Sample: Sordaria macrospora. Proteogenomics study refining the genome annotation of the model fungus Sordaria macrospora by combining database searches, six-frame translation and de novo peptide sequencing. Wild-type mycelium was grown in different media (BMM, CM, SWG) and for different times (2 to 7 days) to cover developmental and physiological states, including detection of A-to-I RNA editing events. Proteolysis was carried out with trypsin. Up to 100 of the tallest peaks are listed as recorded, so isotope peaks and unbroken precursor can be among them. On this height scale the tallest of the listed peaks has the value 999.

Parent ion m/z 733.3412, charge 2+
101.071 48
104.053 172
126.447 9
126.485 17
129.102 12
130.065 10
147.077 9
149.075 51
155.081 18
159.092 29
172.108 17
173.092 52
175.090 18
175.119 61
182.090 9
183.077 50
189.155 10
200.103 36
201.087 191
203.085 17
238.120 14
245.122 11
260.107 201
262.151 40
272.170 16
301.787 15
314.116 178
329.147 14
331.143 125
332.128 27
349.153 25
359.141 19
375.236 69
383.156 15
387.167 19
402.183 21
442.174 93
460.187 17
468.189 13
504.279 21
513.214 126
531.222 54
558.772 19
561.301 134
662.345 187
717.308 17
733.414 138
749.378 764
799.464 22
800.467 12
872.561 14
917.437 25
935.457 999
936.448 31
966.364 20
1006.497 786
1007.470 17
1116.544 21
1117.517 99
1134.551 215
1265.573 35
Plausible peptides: {"EAMQAWSTGELSR": 0.99}
Mods: none; Elemental formula: C61H96N18O22S; Precursor mass error: +0.8 ppm; Explained intensity: 89%; Bond coverage: 11 of 12; Species: Sordaria macrospora; Precursor neutral mass: 1464.668 Da
Marked peaks: 101.07 [Q immonium], 104.05 [M immonium], 159.09 [W immonium], 172.11 [internal-QA-CO], 173.09 [a2], 175.09 [internal-AM-CO], 175.12 [y1], 183.08 [b2-H2O], 200.10 [internal-QA], 201.09 [b2], 203.09 [internal-AM], 245.12 [y2-NH3], 260.11 [internal-MQ], 262.15 [y2], 314.12 [b3-H2O], 331.14 [internal-AMQ], 332.13 [b3], 375.24 [y3], 402.18 [internal-AMQA], 442.17 [b4-H2O], 460.19 [b4], 504.28 [y4], 513.21 [b5-H2O], 531.22 [b5], 558.77 [y10-H2O²⁺], 561.30 [y5], 662.35 [y6], 717.31 [b6], 749.38 [y7], 917.44 [y8-H2O], 935.46 [y8], 1006.50 [y9], 1116.54 [y10-H2O], 1117.52 [y10-NH3], 1134.55 [y10]